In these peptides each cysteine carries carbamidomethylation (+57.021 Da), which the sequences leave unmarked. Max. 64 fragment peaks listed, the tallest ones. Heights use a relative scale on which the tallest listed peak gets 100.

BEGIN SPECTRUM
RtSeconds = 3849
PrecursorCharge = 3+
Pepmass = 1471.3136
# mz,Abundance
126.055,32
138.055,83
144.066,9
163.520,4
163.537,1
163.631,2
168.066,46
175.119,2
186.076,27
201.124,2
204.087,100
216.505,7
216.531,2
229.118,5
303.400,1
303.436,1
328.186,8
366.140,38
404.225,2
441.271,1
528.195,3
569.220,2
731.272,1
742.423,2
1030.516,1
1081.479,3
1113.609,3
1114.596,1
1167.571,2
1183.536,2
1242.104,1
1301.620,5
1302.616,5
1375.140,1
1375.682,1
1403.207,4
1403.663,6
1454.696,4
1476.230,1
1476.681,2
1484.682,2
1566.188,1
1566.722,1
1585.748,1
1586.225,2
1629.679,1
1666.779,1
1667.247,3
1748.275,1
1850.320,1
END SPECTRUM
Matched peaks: none
Peptide: not identified
Neutral mass: 4410.919 Da

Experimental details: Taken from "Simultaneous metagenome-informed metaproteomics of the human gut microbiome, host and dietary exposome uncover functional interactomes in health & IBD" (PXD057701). The study's record names Homo sapiens and Mus musculus. Digestion protease: trypsin. Peptide fragmentation: HCD.